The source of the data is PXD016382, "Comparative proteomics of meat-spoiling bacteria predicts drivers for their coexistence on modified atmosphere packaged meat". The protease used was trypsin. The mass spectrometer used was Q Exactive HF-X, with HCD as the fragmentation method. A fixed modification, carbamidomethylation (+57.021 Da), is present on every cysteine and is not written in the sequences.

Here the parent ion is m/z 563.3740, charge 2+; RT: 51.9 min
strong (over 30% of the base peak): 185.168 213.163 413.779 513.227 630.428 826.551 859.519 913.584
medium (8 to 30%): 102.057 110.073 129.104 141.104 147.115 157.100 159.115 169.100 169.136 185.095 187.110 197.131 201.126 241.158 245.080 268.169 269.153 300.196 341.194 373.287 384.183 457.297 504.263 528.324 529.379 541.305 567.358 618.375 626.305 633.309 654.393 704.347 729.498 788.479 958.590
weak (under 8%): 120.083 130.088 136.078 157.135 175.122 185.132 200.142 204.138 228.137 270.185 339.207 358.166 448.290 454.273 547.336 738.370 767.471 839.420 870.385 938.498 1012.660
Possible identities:
1. IVSPVTGVLIK (confidence 0.99)
Monoisotopic mass: 1124.7169 Da | Precursor error: +14.7 ppm | Backbone bonds with an ion: 9 of 10 | Protein match: PTS glucose transporter subunit IIA (ypqE, A0A1D2KY84) | Residues the ladder does not order: none
Identified fragments:
185.17	a2
913.58	y9
213.16	b2
826.55	y8
413.78	y8 2+
630.43	y6
169.10	int VS-H2O
169.14	int PV-CO
729.50	y7
197.13	int PV
187.11	int VS
147.12	y1
159.12	int VS-CO
457.30	y9 2+
185.10	int SP
300.20	b3
129.10	y1-H2O
157.10	int GV
529.38	y5
201.13	int VT
654.39	b7
567.36	int PVTGVL
373.29	y3
270.19	int GVL
1012.66	y10
130.09	y1-NH3
454.27	int PVTGV
448.29	y9-H2O 2+